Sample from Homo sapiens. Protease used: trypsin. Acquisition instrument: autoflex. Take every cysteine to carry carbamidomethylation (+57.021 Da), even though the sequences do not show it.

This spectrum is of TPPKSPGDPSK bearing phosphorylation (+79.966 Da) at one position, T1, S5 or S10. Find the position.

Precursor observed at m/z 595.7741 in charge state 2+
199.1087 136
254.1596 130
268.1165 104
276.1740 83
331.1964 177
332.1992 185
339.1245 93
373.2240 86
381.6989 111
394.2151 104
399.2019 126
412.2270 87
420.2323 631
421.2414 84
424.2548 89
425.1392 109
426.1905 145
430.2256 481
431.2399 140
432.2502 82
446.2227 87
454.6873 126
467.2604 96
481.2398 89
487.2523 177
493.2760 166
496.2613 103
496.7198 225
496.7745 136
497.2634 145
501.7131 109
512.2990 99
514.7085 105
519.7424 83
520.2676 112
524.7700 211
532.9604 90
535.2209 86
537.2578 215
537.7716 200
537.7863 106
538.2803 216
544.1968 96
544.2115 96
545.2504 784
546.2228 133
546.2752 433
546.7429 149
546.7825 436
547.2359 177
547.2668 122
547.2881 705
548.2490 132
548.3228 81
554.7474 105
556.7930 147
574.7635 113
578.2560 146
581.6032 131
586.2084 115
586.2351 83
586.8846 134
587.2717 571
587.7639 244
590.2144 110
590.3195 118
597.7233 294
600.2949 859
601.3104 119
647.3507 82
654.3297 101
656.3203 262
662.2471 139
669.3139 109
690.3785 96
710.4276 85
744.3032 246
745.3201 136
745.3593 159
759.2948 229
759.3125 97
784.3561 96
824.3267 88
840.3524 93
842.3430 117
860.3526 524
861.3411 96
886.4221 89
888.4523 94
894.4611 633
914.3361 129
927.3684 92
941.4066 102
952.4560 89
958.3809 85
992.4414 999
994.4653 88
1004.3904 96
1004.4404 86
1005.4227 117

y9++ at 496.7198, y10++ at 545.2504 and y9 at 992.4414 can be explained by S5 but not by T1. A fit to y3 at 331.1964, y6 at 600.2949 and b8 at 860.3526 is obtained with S5 and not with S10. The modification is on S5: TPPKS(+79.97)PGDPSK.

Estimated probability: 0.99
Identified fragments:
  992.4414 y9
  600.2949 y6
  545.2504 y10++
  894.4611 y9-H3PO4
  860.3526 b8
  546.7825 precursor-H3PO4++
  496.7198 y9++
  331.1964 y3
  493.2760 b5-H3PO4
  745.3201 b7
  199.1087 b2
  842.3430 b8-H2O
  669.3139 y7-H3PO4
  496.2613 y10-H3PO4++
  424.2548 b4
  446.2227 y4
  647.3507 b7-H3PO4